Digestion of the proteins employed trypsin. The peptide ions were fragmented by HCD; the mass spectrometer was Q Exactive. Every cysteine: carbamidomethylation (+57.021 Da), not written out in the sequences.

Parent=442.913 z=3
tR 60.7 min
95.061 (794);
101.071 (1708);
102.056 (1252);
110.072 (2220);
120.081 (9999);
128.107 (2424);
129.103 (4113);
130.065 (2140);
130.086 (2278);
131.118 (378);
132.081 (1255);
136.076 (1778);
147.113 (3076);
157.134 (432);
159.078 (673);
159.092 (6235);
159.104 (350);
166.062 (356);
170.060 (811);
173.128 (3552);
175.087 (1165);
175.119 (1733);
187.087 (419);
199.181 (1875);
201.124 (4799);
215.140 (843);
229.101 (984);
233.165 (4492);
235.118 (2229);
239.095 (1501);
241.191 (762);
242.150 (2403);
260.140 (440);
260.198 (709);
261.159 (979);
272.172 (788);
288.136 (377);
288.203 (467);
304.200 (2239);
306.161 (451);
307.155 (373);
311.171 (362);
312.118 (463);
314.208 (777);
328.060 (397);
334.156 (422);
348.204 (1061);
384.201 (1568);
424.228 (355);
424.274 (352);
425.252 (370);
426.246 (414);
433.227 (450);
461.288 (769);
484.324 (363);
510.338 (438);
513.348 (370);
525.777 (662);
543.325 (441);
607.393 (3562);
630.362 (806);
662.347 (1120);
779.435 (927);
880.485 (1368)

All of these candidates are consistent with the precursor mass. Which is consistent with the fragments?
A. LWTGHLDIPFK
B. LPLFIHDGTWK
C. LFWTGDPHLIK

C fits best. b and y ions with a match: 1 for A, 1 for B and 8 for C.

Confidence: 0.99
Fragment annotation: 110.072 (immonium H) | 120.081 (immonium F) | 129.103 (y1-H2O) | 130.086 (y1-NH3) | 147.113 (y1) | 159.078 (int. TG) | 159.092 (immonium W) | 233.165 (a2) | 235.118 (int. PH) | 260.140 (int. WT-CO) | 260.198 (y2) | 261.159 (b2) | 288.136 (int. WT) | 304.200 (y5 2+) | 306.161 (int. FW-CO) | 334.156 (int. FW) | 348.204 (int. PHL) | 461.288 (int. PHLI) | 510.338 (y4) | 607.393 (y5) | 779.435 (y7) | 880.485 (y8)